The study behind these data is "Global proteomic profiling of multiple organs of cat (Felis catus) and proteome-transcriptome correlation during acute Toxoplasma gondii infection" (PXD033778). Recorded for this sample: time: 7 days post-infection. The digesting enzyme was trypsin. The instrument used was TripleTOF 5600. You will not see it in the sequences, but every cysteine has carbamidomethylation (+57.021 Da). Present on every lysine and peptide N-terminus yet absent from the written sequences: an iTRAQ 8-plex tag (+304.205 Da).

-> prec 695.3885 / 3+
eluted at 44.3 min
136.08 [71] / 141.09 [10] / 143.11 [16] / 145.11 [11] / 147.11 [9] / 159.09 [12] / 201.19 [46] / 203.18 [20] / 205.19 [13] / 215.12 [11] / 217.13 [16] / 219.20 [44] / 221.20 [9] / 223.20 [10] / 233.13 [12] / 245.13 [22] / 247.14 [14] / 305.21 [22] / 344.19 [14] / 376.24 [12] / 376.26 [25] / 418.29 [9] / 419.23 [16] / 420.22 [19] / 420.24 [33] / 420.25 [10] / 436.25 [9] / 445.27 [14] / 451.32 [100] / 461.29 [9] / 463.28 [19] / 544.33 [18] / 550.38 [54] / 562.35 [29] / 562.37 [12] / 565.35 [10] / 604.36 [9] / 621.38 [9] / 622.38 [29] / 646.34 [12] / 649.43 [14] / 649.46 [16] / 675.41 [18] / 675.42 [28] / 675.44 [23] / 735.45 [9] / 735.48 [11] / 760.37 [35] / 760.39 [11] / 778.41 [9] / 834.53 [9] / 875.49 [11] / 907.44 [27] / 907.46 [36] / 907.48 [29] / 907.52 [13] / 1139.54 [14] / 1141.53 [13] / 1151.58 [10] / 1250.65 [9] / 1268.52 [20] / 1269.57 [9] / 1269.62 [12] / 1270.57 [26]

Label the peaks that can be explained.
451.32 -> y1 +K | 622.38 -> y3 +GN | 834.53 -> y5 +VL | 420.24 -> b1 +D | 646.34 -> b3 +PE | 760.37 -> b4 +N | 907.44 -> b5 +F | 1151.58 -> b7 +PF | 1250.65 -> b8 +V | 305.21 -> whole tag

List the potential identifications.
- DPENFPFVVLGNK, 0.99

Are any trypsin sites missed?
No site was missed.

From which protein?
Ras-related protein Rab-7a (RAB7A, A0ABI7WWQ7), residues 114 to 126.

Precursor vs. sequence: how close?
Error -6.1 ppm vs. calculated m/z 695.3927.